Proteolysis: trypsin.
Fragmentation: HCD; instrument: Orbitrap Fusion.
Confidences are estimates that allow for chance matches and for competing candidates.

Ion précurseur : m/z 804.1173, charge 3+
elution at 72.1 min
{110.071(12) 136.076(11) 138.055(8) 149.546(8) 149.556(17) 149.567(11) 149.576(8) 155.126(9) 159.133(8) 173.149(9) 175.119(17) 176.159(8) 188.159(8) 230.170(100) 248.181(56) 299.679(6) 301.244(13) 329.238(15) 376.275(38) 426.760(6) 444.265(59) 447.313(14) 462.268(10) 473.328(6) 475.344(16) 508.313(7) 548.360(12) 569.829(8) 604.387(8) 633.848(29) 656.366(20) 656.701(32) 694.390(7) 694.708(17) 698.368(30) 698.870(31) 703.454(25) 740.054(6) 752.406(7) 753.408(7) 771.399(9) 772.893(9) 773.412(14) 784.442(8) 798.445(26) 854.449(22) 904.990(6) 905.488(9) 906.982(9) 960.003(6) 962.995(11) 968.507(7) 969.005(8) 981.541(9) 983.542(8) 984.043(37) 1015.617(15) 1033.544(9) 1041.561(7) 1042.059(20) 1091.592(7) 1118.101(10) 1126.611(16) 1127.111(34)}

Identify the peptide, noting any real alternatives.
[TMT6plex]-VDK[TMT6plex]VDEERYDVEVK[TMT6plex]
Est. probability: 99%

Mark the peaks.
[(136.076, "Imm-Y"), (230.170, "tag ion"), (301.244, "a_1"), (329.238, "b_1"), (376.275, "y_1"), (444.265, "b_2"), (475.344, "y_2"), (508.313, "b_5^2"), (604.387, "y_3"), (633.848, "y_8^2"), (656.366, "y_12^3"), (656.701, "y_12^3+i"), (694.708, "y_13^3"), (698.368, "y_9^2"), (698.870, "y_9^2+i"), (703.454, "y_4"), (798.445, "parent-NH3^3"), (854.449, "b_10^2"), (968.507, "b_12^2"), (969.005, "b_12^2+i"), (981.541, "y_6"), (984.043, "y_12^2"), (1015.617, "b_5"), (1041.561, "y_13^2")]